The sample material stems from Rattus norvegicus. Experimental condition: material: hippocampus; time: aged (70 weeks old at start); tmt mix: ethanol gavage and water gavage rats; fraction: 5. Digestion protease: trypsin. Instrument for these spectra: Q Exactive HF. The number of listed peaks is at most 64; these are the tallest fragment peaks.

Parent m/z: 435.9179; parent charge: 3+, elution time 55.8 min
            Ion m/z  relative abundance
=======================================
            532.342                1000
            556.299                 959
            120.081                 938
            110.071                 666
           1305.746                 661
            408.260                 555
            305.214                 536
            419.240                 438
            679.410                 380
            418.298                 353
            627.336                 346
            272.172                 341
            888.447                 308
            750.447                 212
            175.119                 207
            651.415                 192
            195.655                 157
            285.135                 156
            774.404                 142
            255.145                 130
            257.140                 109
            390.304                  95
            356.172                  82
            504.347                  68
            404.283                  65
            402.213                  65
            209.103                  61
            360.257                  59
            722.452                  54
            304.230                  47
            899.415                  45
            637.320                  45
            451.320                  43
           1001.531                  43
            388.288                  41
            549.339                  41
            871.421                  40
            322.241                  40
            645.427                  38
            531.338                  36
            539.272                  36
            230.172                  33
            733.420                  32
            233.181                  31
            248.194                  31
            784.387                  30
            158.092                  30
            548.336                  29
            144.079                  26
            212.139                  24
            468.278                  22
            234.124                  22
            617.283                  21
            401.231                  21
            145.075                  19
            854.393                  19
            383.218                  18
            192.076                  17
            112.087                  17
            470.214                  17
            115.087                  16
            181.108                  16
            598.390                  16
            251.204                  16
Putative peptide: [+304.2071]-INFAHFPR 99%
Mods: a TMTpro tag on the N-terminus
Chemical formula: C56[13C]7H93N15[15N]2O13
Calculated monoisotopic mass: 1304.7314 Da
Error: +0.3 ppm
Share of listed intensity explained: 84%
Source protein: Leucine-rich repeat transmembrane neuronal protein 4 (Lrrtm4, B4F7C5)
Protein positions: 220-227
Protein's organism: Rattus norvegicus
Residues whose order the peaks leave open: none
Fragment matches:
- b2, 532.34
- y4, 556.30
- Imm-F, 120.08
- Imm-H, 110.07
- precursor, 1305.75
- intact tag, 305.21
- y3, 419.24
- b3, 679.41
- b1, 418.30
- y5, 627.34
- y2, 272.17
- y7, 888.45
- b4, 750.45
- y1, 175.12
- a3, 651.42
- HF internal, 285.14
- y6, 774.40
- y2-17, 255.15
- HF-28 internal, 257.14
- a1, 390.30
- FAH internal, 356.17
- a2, 504.35
- y3-17, 402.21
- AH internal, 209.10
- a4, 722.45
- y7-17, 871.42
- y4-17, 539.27
- b4-17, 733.42
- y1-17, 158.09
- y3-18, 401.23
- Imm-R-17, 112.09
- NFAH internal, 470.21
- AH-28 internal, 181.11